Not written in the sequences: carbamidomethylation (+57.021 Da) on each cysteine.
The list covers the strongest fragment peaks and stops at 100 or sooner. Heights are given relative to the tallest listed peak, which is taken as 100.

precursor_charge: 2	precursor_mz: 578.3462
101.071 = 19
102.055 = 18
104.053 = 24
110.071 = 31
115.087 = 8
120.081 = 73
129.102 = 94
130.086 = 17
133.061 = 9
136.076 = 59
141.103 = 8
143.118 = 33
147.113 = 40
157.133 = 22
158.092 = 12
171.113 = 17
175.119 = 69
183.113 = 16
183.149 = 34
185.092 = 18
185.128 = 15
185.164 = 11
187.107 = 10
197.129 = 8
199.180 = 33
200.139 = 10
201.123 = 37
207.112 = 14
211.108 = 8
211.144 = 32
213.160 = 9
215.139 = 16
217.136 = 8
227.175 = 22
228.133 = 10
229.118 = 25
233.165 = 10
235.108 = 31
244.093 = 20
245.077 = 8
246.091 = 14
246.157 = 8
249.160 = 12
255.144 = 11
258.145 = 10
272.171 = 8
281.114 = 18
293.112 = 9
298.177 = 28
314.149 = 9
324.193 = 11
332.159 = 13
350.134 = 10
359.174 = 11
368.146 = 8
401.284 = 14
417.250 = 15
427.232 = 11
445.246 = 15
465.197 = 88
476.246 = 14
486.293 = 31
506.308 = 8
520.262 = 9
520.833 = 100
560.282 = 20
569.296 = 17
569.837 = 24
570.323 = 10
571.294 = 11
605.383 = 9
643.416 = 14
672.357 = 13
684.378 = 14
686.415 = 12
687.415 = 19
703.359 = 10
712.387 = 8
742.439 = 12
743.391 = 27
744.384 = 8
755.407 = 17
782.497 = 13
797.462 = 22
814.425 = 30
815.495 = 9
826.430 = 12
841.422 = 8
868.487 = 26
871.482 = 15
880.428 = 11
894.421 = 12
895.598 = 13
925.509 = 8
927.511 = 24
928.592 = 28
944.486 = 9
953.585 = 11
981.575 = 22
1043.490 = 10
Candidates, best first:
1) DQLRLELIR (about even, 45%)
2) DQLRLELLR (about even, 45%)
Ion assignments, taking the likeliest candidate: 175.119 [y(1)], 401.284 [y(3)], 643.416 [y(5)], 520.833 [y(8)++], 244.093 [b(2)], 755.407 [b(6)], 868.487 [b(7)], 981.575 [b(8)], 158.092 [y(1)-NH3], 782.497 [y(6)-NH3], 953.585 [a(8)], 569.837 [parent-NH3++], 101.071 [immonium Q], 102.055 [immonium E]

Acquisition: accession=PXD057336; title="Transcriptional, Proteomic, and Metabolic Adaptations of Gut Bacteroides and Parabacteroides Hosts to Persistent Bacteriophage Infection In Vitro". The digesting enzyme was trypsin. Setup: Orbitrap Exploris 480, HCD.